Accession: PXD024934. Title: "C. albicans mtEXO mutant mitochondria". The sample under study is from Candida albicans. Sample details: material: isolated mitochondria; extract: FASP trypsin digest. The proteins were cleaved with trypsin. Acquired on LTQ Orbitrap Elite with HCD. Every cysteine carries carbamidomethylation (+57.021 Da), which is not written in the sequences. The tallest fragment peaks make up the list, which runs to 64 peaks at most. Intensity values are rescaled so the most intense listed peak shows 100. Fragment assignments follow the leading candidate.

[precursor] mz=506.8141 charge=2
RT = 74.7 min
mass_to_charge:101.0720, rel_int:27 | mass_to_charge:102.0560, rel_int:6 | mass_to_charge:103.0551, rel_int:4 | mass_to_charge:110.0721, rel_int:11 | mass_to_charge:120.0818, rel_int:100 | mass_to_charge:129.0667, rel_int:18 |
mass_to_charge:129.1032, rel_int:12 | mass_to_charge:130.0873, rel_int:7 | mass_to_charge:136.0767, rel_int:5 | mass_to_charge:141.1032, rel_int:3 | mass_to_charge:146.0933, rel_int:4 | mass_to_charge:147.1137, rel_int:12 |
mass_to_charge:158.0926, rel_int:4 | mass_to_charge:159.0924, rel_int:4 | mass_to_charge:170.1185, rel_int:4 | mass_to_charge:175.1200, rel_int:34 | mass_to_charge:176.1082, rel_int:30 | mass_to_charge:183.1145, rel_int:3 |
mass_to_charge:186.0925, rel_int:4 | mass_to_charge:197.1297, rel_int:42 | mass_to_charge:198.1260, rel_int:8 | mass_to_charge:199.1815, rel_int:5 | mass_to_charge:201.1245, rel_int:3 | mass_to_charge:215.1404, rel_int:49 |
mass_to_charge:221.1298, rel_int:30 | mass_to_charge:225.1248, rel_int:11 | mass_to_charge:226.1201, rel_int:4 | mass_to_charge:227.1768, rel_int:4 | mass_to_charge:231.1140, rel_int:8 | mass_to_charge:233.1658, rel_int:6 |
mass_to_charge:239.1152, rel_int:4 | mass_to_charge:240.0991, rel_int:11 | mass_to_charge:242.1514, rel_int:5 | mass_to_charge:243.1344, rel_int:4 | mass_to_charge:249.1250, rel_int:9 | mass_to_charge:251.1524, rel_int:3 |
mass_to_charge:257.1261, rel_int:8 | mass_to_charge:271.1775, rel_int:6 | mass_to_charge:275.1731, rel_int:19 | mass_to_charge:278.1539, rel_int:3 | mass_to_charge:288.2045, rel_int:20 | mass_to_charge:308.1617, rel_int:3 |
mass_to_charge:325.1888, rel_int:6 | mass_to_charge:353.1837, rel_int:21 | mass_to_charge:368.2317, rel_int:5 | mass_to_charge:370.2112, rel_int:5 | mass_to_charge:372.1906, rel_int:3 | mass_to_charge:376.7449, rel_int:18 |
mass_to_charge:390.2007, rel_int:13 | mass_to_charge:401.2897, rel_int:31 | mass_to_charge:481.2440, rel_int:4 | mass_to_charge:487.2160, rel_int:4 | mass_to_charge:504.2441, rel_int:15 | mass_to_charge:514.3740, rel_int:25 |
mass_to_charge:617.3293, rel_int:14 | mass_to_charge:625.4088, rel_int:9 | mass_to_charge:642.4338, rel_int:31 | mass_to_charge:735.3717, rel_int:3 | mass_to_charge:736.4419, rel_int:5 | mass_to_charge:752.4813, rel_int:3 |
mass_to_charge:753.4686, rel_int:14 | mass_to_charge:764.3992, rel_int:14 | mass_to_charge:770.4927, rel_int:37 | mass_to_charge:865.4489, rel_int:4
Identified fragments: 175.1200 (y1+ +R); 288.2045 (y2+ +L); 401.2897 (y3+ +L); 514.3740 (y4+ +I); 642.4338 (y5+ +Q); 770.4927 (y6+ +Q); 243.1344 (b2+ +EI); 158.0926 (y1-NH3+); 271.1775 (y2-NH3+); 625.4088 (y5-NH3+); 753.4686 (y6-NH3+); 225.1248 (b2-H2O+); 353.1837 (b3-H2O+); 481.2440 (b4-H2O+); 102.0560 (a1+); 215.1404 (a2+); 370.2112 (int IQQ); 101.0720 (immonium Q)
Plausible peptides: {"EIQQILLR": "moderate, 65%", "ELQQLLLR": "very low, 35%"}
Leucine and isoleucine cannot be told apart here.